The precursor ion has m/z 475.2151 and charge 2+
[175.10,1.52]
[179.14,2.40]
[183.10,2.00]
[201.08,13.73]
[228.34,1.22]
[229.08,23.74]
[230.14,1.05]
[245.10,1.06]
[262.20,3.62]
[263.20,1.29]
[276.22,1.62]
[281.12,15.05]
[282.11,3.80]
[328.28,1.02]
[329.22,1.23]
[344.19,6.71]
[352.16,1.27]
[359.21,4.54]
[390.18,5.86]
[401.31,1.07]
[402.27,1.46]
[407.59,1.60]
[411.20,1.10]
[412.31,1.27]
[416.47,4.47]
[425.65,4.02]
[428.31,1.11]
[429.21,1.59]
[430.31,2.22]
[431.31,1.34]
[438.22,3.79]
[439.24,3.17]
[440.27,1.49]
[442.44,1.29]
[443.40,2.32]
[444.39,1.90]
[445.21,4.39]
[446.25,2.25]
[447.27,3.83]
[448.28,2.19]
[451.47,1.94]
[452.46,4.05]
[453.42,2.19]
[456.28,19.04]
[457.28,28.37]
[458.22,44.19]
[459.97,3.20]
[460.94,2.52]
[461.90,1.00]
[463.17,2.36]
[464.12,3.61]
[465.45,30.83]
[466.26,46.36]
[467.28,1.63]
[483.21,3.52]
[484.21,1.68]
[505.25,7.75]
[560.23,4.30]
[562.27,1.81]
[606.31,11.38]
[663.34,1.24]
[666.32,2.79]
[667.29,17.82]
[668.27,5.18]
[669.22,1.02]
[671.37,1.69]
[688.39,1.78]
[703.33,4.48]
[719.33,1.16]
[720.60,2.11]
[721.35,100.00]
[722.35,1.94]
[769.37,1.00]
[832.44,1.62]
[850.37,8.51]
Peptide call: VEDTDQSR (prob. 99%)
Modified residues: none; Formula: C36H60N12O18; Monoisotopic mass: 948.4149 Da; Precursor error: +0.8 ppm; Bonds covered: 6 of 7; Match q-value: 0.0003; Species: Clostridioides difficile; Order taken from the database: S7-R8
Interpreted peaks: 721.35: y6, 466.26: p-18(2+), 229.08: b2, 201.08: a2, 606.31: y5, 850.37: y7, 505.25: y4, 344.19: b3, 390.18: y3, 703.33: y6-18, 445.21: b4, 560.23: b5, 425.65: y7(2+), 262.20: y2, 722.35: y6+i

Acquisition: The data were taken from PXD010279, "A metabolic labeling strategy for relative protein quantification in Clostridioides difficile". The sample was taken from Clostridioides difficile 630. Conditions of this sample: strain: 630Δerm; material: cells; extract: cytosolic protein fraction; medium: brain heart infusion (BHI) complex medium; time: late exponential phase; internal standard: 15N-labelled cells grown on 15N-CDCM. Protein digestion was performed with trypsin. Mass spectrometer LTQ Orbitrap Velos, fragmentation CID. The fragment scans are low resolution (about ±0.5 m/z).